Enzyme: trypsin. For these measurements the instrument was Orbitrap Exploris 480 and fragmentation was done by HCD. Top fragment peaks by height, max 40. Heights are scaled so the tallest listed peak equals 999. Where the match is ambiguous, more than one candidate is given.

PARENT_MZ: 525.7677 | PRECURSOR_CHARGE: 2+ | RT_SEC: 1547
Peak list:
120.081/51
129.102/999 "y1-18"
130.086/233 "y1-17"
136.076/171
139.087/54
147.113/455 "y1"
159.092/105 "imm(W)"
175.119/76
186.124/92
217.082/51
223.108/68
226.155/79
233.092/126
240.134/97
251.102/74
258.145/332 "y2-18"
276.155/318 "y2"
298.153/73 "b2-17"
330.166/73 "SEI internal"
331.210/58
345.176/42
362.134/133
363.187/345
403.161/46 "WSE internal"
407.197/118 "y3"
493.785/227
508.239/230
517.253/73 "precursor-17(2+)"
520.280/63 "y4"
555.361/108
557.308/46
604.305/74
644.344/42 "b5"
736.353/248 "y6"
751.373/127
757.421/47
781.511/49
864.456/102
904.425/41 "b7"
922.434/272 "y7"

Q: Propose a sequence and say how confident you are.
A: KWSEIMEK
Posterior probability: 99%
Alternative assignments: -

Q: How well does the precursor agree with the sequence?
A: Error in ppm: -0.7 (calculated m/z 525.7681).

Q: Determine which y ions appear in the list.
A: y1, y2, y3, y4, y6 and y7.

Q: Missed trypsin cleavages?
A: Missed after K1; count 1.

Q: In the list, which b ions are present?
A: b5 and b7.